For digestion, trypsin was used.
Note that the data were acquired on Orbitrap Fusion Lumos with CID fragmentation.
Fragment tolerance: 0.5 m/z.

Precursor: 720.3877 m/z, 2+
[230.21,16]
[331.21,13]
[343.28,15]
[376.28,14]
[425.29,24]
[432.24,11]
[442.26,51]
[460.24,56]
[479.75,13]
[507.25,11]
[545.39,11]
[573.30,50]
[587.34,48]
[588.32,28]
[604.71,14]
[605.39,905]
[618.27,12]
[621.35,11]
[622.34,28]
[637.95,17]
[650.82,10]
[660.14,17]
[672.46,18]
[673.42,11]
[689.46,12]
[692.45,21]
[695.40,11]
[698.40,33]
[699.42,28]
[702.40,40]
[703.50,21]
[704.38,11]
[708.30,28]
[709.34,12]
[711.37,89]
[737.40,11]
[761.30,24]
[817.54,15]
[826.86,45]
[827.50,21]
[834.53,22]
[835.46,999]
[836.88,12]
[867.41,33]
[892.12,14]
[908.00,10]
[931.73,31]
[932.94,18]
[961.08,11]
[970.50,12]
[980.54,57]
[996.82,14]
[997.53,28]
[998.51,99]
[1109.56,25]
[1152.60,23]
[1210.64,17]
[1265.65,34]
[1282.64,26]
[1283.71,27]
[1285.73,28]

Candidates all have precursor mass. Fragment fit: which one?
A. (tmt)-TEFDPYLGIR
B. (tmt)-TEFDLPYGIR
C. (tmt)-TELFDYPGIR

C, that is, (tmt)-TELFDYPGIR. In terms of matched b and y ions, the counts are 7 for A, 9 for B and 12 for C.

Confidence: confident
Annotated peaks: 460.24 is b2, 573.30 is b3, 587.34 is y5-H2O, 605.39 is y5, 692.45 is a4, 711.37 is parent-H2O 2+, 835.46 is b5, 867.41 is y7, 998.51 is b6, 1109.56 is y9, 1152.60 is b8, 1265.65 is b9